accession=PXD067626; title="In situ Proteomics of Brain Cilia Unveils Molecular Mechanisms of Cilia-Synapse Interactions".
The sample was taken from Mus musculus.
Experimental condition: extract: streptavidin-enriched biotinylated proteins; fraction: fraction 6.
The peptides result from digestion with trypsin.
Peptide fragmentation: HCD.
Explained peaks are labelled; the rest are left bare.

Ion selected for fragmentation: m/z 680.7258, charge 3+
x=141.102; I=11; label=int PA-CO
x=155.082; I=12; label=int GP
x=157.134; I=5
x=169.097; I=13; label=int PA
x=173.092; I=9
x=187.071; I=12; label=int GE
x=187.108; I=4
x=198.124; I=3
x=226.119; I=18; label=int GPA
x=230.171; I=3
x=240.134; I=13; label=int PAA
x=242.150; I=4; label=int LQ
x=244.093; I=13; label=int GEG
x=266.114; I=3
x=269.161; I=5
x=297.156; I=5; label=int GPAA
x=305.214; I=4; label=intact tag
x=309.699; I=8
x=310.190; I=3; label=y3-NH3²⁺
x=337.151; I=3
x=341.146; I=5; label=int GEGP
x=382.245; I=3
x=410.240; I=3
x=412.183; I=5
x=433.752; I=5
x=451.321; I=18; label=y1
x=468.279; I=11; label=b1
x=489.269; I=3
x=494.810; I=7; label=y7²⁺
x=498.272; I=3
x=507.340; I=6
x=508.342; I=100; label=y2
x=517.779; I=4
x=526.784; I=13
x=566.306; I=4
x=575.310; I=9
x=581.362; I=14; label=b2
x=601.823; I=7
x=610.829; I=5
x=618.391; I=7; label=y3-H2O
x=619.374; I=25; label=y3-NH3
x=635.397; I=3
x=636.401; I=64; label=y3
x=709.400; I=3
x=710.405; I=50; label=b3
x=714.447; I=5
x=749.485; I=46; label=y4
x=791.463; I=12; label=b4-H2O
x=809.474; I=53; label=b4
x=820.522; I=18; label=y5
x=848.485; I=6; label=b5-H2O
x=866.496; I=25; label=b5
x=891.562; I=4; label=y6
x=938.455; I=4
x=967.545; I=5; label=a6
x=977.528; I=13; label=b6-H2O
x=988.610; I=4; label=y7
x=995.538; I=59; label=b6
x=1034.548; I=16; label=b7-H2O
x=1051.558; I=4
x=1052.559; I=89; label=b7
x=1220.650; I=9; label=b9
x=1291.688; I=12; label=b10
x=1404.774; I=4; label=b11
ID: [TMTpro]-YIEVGEGPAALQGK[TMTpro]
Assignment confidence: 99%
Formula: C80[13C]14H152N18[15N]4O27
Precursor error: +0.4 ppm
Bonds covered: 13 of 13
Source protein: Rho GTPase-activating protein 32 (Arhgap32, Q811P8)
Protein's organism: Mus musculus
Observed mass: 2039.156 Da
Order taken from the database: none